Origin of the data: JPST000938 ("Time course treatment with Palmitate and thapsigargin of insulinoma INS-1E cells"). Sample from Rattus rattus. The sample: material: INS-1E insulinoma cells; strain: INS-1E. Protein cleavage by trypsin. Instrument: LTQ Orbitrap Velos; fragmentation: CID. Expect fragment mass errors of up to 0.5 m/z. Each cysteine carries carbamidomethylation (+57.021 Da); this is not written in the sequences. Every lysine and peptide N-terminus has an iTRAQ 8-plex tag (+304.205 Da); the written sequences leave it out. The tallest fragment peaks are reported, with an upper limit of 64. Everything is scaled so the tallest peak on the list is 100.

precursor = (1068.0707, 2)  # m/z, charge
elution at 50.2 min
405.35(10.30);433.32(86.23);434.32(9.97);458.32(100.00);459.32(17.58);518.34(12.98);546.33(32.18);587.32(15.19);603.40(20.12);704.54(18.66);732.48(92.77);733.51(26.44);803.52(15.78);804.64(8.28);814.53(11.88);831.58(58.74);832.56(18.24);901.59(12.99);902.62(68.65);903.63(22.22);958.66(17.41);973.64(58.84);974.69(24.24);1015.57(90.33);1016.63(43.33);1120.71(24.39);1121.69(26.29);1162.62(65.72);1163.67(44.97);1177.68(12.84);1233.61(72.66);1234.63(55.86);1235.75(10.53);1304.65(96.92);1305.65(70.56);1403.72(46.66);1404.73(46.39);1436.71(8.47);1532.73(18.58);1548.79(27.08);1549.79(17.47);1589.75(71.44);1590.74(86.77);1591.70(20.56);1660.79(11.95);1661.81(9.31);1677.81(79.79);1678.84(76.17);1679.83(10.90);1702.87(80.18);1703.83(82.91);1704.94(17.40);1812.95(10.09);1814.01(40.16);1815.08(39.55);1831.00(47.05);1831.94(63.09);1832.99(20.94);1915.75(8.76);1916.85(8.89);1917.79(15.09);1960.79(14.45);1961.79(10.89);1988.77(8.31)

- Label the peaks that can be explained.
  y4: 458.32
y5 +E: 587.32
y8 +SNI: 901.59
y9 +G: 958.66
y10 +G: 1015.57
y11 +F: 1162.62
y12 +A: 1233.61
y13 +A: 1304.65
y14 +V: 1403.72
y15 +E: 1532.73
y16 +G: 1589.75
y17 +L: 1702.87
b1 +Q: 433.32
b2 +L: 546.33
b3 +G: 603.40
b4 +E: 732.48
b5 +V: 831.58
b6 +A: 902.62
b7 +A: 973.64
b8 +F: 1120.71
b9 +G: 1177.68
b13: 1548.79
b14 +E: 1677.81
b14-NH3: 1660.79
a1: 405.35
a2: 518.34
a4: 704.54
a5: 803.52
b5-NH3 or y7: 814.53
b1 isotope: 434.32
y4 isotope: 459.32
b4 isotope: 733.51
b5 isotope: 832.56
b6 isotope: 903.63
b7 isotope: 974.69
y10 isotope: 1016.63
y11 isotope: 1163.67
y13 isotope: 1305.65
y14 isotope: 1404.73
b13 isotope: 1549.79
y16 isotope: 1590.74
b14-NH3 isotope: 1661.81
b14 isotope: 1678.84
y17 isotope: 1703.83

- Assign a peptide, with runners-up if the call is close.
  #1 QLGEVAAFGGSNIEPSVR, probability 99%